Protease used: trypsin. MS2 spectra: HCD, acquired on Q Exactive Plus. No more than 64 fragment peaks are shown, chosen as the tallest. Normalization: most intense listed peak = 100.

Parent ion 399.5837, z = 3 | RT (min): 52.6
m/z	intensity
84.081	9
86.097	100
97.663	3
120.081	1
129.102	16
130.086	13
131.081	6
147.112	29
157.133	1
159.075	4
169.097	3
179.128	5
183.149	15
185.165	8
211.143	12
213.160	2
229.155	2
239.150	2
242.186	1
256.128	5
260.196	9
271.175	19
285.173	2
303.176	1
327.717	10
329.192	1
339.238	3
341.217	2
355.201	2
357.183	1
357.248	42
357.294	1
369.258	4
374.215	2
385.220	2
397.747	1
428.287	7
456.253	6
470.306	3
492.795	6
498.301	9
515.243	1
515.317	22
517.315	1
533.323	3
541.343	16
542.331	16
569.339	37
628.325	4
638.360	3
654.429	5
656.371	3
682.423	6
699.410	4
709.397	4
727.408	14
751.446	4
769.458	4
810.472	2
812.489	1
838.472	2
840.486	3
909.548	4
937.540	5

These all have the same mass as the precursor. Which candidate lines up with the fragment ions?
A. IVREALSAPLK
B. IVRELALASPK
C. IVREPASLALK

Answer: A
The matched b and y ions number 17 for A, 8 for B and 8 for C.

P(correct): 0.99
Matched peaks: 86.10 immonium L/I; 357.25 y3; 569.34 b5; 147.11 y1; 515.32 y5; 541.34 a5; 129.10 y1-H2O; 542.33 y10++; 183.15 internal-PL-CO; 130.09 y1-NH3; 211.14 internal-PL; 84.08 immonium K-NH3; 260.20 y2; 498.30 b4; 185.17 a2; 428.29 y4; 682.42 b6; 131.08 internal-SA-CO; 456.25 internal-VREA; 492.80 y9++; 937.54 b9; 256.13 internal-SAP; 654.43 a6; 179.13 y3++; 751.45 b7-H2O; 159.08 internal-SA; 369.26 b3; 769.46 b7; 909.55 a9; 533.32 y10-H2O++; 169.10 internal-AP; 840.49 b8; 470.31 a4; 339.24 y3-H2O; 385.22 internal-VRE; 213.16 b2; 810.47 y8-H2O; 285.17 b5++; 341.22 y7-H2O++; 242.19 y2-H2O